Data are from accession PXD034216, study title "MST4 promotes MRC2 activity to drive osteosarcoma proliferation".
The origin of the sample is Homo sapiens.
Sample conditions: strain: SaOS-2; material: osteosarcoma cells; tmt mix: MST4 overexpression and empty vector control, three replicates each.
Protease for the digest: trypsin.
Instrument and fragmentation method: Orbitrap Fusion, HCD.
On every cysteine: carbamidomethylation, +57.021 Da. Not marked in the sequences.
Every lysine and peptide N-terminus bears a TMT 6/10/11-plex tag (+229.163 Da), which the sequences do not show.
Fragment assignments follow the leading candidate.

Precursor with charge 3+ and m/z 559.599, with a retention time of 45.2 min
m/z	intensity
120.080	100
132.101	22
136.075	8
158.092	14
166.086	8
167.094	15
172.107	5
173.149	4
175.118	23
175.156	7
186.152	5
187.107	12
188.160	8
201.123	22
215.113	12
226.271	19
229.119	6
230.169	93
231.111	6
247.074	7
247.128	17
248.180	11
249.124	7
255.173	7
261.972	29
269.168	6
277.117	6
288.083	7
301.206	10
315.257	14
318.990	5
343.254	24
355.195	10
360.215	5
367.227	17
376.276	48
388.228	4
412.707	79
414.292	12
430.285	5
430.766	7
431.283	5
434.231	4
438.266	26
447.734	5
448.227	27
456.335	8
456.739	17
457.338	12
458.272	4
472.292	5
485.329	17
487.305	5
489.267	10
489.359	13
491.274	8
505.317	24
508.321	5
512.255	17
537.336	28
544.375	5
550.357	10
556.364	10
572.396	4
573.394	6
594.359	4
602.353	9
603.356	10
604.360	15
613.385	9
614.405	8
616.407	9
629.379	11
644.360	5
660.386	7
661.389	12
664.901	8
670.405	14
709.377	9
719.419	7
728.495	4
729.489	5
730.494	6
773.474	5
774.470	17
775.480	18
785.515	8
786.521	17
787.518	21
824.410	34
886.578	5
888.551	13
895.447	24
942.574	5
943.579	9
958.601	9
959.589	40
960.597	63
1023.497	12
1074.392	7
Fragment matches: 132.101 [y(1)] | 247.128 [y(2)] | 367.227 [b(1)] | 438.266 [b(2)] | 537.336 [b(3)] | 269.168 [b(3)++] | 594.359 [b(4)] | 709.377 [b(5)] | 355.195 [b(5)++] | 824.410 [b(6)] | 412.707 [b(6)++] | 895.447 [b(7)] | 448.227 [b(7)++] | 1023.497 [b(8)] | 512.255 [b(8)++] | 229.119 [y(2)-H2O] | 288.083 [int(GDD)] | 120.080 [immonium F] | 230.169 [cleaved tag]
Sequence: HAVGDDAQFEMDI
Probability correct: 99%
Modified residues: only the fixed ones
Elemental formula: C69[13C]4H110N17[15N]O25S
Intensity explained: 37%
Taxon: Homo sapiens
Measured neutral mass: 1675.775 Da
Stretches of unproven order: F9-M11